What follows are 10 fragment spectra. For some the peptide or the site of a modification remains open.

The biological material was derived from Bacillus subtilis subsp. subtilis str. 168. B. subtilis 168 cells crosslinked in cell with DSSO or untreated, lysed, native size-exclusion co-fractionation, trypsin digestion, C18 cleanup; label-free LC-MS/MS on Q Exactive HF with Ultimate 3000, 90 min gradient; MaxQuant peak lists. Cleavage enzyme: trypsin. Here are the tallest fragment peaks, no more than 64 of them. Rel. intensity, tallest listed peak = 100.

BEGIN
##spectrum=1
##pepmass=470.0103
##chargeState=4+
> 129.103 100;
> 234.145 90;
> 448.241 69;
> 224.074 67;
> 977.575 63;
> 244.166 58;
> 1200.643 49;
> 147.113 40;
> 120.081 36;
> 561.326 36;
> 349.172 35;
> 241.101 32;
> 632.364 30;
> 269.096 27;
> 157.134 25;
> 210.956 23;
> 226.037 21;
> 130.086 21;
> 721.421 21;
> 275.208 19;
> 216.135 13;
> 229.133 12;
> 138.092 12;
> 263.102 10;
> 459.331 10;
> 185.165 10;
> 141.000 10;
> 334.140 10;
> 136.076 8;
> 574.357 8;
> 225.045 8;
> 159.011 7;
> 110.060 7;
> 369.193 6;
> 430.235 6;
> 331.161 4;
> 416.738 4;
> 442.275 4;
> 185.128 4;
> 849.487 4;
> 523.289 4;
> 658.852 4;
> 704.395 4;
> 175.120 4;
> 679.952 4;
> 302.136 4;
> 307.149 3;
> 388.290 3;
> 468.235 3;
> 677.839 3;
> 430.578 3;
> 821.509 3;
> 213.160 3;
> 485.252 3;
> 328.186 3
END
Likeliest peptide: KKM[Oxidation]PLQTDPTVLYAAGK (45%); or LADGVTDPDEYLKIAKK selected as M+1 (15%)
The evidence is split between these peptides.
Fragment ions, taking the likeliest candidate:
129.103	b2^2+
130.086	y1-17
136.076	imm(Y)
138.092	y3^2+
147.113	y1
704.395	y7-17
721.421	y7

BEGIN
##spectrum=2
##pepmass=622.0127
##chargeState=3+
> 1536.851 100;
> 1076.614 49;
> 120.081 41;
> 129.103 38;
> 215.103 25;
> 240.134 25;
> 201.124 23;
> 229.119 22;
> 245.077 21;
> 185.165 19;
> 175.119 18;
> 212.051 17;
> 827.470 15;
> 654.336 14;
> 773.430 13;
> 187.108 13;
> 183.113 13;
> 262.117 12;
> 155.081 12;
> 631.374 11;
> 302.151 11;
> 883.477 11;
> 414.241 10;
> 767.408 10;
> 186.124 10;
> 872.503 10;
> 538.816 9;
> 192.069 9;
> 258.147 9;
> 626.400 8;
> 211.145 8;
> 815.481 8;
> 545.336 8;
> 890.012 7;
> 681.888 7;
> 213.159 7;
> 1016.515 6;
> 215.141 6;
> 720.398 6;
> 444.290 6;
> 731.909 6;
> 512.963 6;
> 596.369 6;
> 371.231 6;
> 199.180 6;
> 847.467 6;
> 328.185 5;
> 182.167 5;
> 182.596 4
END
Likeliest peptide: IVFIKDGRFFSEIHR (90%)
Modifications: none
Elemental formula: C88H134N24O21
Error: +0.4 ppm
Share of listed intensity explained: 20%
Residues the ladder does not order: I1-V2, F3-F9, F10-H14
Fragment ions:
120.081	imm(F)
175.119	y1
185.165	a2
213.159	b2
538.816	b9^2+
1076.614	b9

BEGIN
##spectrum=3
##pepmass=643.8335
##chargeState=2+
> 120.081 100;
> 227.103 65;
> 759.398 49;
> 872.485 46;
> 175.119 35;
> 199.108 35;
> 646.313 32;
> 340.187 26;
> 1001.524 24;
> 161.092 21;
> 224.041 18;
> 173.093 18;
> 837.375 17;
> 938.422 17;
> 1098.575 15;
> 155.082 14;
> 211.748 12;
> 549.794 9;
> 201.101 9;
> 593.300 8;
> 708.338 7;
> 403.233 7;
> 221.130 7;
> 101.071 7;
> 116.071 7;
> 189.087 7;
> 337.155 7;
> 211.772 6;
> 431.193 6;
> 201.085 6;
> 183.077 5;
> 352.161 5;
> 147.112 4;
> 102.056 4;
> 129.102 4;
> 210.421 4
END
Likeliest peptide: TSPEIINEVER (99%)
Modifications: none
Elemental formula: C54H91N15O21
Error: +0.8 ppm
Share of listed intensity explained: 42%
Residues the ladder does not order: T1-S2, N7-E8, V9-E10
Fragment ions:
102.056	imm(E)
161.092	a2
175.119	y1
189.087	b2
340.187	int. PEI
403.233	y3
549.794	y9^2+
646.313	y5
759.398	y6
872.485	y7
1001.524	y8
1098.575	y9

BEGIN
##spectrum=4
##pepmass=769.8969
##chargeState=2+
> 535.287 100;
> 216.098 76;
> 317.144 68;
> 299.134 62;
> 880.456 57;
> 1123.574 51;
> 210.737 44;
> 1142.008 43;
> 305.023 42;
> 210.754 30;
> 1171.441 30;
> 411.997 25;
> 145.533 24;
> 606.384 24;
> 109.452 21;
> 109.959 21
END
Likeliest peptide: TNTVTAAPTFPQYK (90%)
Modifications: none
Elemental formula: C70H107N17O22
Error: +1.0 ppm
Share of listed intensity explained: 58%
Residues the ladder does not order: T1-N2, T5-A7, P8-F10, P11-K14
Fragment ions:
216.098	b2
299.134	b3-18
317.144	b3
535.287	y4
880.456	y7
1123.574	y10

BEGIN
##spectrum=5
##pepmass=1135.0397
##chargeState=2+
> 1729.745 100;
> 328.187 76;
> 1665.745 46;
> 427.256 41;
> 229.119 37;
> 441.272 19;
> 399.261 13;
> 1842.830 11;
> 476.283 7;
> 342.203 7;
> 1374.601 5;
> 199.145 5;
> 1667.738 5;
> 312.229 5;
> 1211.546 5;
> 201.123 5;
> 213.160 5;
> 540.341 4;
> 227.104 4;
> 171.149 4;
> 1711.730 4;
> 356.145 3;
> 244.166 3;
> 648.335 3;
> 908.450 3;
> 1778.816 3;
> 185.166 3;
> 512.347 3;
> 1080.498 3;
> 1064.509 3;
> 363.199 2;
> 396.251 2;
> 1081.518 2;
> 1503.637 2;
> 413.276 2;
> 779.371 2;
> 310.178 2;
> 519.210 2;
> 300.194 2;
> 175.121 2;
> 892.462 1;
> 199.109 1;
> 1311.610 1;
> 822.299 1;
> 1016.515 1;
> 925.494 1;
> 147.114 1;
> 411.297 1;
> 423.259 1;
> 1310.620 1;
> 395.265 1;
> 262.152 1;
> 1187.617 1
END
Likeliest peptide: VEVVIPEEYM[Oxidation]GDIMGDITSR (90%); or VEVVIPEEYMGDIM[Oxidation]GDITSR (5%)
The site of the modification is ambiguous.
Modifications: oxidation on M10
Elemental formula: C97H157N23O35S2
Error: -0.2 ppm
Share of listed intensity explained: 91%
Residues the ladder does not order: V1-E2, P6-E7, G11-D12, G15-D16
Fragment ions, taking the likeliest candidate:
171.149	int. VV-28
175.121	y1
185.166	int. VI-28
199.109	int. PE-28
199.145	int. VV
201.123	a2
213.160	int. VI
227.104	int. PE
229.119	b2
262.152	y2
300.194	a3
310.178	b3-18
312.229	int. VVI
328.187	b3
356.145	int. PEE
363.199	y3
399.261	a4
427.256	b4
441.272	int. EVVI
476.283	y4
512.347	a5
519.210	int. PEEY
540.341	b5
648.335	y6
779.371	y7
892.462	y8
1064.509	y10
1211.546	y11
1374.601	y12
1503.637	y13
1665.745	y15-64
1711.730	y15-18
1729.745	y15
1842.830	y16

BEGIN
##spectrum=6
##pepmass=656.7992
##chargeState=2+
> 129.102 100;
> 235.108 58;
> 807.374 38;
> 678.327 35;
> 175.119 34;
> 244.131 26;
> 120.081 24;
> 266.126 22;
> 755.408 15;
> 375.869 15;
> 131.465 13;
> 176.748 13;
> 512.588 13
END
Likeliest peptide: DFDKENFQNR (90%)
Modifications: none
Elemental formula: C56H81N17O20
Error: -0.4 ppm
Share of listed intensity explained: 53%
Residues the ladder does not order: D1-K4, N6-N9
Fragment ions:
120.081	imm(F)
175.119	y1
235.108	a2
244.131	int. DK
678.327	y5
807.374	y6

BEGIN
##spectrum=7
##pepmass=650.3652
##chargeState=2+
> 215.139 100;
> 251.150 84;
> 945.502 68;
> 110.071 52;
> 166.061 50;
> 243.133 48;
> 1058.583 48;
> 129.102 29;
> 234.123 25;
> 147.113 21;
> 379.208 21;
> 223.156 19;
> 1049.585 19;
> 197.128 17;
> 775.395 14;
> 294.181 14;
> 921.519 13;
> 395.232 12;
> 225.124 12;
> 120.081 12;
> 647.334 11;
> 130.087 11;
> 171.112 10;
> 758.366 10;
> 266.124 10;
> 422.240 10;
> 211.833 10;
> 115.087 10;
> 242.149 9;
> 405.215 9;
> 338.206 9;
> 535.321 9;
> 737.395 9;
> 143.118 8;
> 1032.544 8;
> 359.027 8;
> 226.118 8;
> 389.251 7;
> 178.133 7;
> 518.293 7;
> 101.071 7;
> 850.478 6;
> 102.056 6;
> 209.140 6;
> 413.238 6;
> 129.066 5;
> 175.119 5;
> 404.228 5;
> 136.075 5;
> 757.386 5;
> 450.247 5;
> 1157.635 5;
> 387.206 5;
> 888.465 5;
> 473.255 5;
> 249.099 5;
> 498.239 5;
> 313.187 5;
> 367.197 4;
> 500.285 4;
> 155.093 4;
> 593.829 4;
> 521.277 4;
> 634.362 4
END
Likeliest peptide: IHQAIAMIQFK (99%)
Modifications: none
Elemental formula: C60H98N16O14S
Error: -0.8 ppm
Share of listed intensity explained: 39%
Residues the ladder does not order: none
Fragment ions:
101.071	imm(Q)
110.071	imm(H)
120.081	imm(F)
129.102	y1-18
130.087	y1-17
147.113	y1
223.156	a2
251.150	b2
294.181	y2
313.187	int. QAI
379.208	b3
387.206	int. AIAM
404.228	y3-18
405.215	y3-17
422.240	y3
450.247	b4
518.293	y4-17
535.321	y4
593.829	y10^2+
634.362	b6
737.395	y6
850.478	y7
921.519	y8
1032.544	y9-17
1049.585	y9

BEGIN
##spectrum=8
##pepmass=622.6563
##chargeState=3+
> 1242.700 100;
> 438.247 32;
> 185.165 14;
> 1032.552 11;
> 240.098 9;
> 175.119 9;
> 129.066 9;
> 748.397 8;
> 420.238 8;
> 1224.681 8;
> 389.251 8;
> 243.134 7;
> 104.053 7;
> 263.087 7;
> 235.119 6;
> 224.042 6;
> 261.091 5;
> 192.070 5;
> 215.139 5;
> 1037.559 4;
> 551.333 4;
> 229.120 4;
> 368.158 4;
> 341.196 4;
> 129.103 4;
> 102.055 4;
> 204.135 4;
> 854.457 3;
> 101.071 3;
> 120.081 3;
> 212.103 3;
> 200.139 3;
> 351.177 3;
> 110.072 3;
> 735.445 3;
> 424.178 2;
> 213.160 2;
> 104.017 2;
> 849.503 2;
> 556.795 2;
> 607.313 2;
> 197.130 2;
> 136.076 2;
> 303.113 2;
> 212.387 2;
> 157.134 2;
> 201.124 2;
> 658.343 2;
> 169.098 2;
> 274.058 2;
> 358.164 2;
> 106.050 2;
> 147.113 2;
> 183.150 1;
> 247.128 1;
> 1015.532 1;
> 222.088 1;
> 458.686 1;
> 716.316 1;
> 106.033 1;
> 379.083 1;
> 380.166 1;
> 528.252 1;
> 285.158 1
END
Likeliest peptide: EQQGTTAIGMNIAIPHGK (99%)
Modifications: none
Elemental formula: C79H132N24O26S
Error: +0.3 ppm
Share of listed intensity explained: 27%
Residues the ladder does not order: E1-A7, G9-M10, I12-A13
Fragment ions:
101.071	imm(Q)
102.055	a1
104.053	imm(M)
110.072	imm(H)
129.103	y1-18
147.113	y1
204.135	y2
240.098	b2-18
303.113	int. GMN
341.196	y3
368.158	b3-18
420.238	y4-18
438.247	y4
551.333	y5
716.316	b7
735.445	y7
849.503	y8
1037.559	y10

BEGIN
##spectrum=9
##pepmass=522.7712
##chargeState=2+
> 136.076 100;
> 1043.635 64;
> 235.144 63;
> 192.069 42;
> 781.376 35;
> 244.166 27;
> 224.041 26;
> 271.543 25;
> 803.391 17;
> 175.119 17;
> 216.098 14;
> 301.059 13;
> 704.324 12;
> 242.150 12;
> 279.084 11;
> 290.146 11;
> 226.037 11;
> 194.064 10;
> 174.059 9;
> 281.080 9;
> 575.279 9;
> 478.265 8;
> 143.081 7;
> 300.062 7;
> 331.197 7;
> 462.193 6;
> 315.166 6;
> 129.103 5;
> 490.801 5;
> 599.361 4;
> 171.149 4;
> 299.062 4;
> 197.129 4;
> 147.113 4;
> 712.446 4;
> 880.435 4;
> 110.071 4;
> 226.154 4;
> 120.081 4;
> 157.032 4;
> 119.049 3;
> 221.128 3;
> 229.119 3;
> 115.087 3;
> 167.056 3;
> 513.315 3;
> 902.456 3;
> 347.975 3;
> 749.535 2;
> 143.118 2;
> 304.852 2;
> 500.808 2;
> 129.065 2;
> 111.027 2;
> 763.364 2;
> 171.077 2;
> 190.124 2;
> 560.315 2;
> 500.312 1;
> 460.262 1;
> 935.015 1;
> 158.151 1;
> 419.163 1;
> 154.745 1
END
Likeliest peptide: AAVVEIGDDR (90%)
Modifications: none
Elemental formula: C43H73N13O17
Error: +3.0 ppm
Share of listed intensity explained: 14%
Residues the ladder does not order: G7-D8
Fragment ions:
115.087	a2
143.081	b2
175.119	y1
242.150	b3
290.146	y2
462.193	y4
575.279	y5
704.324	y6
803.391	y7
902.456	y8

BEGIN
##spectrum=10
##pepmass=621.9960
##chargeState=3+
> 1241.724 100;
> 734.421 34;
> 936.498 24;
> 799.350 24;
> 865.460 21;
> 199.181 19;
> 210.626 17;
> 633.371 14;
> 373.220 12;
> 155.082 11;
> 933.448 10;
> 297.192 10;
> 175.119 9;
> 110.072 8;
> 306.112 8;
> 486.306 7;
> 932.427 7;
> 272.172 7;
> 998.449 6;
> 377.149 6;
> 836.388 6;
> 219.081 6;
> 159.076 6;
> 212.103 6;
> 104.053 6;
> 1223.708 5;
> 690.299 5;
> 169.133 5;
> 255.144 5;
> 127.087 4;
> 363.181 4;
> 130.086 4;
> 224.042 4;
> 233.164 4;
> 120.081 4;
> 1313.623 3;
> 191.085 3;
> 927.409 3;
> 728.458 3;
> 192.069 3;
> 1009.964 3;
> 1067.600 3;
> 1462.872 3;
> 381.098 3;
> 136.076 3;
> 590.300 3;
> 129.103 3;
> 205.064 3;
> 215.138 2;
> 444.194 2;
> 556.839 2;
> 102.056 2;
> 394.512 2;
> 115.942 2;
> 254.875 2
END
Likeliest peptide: LIGPGITTIAQPSHDMGR (90%)
Modifications: none
Elemental formula: C80H134N24O25S
Error: -0.6 ppm
Share of listed intensity explained: 17%
Residues the ladder does not order: L1-I6, T7-I9, P12-D15, M16-G17
Fragment ions:
104.053	imm(M)
110.072	imm(H)
175.119	y1
199.181	a2
363.181	y3
799.350	y7
927.409	y8
998.449	y9
1313.623	y12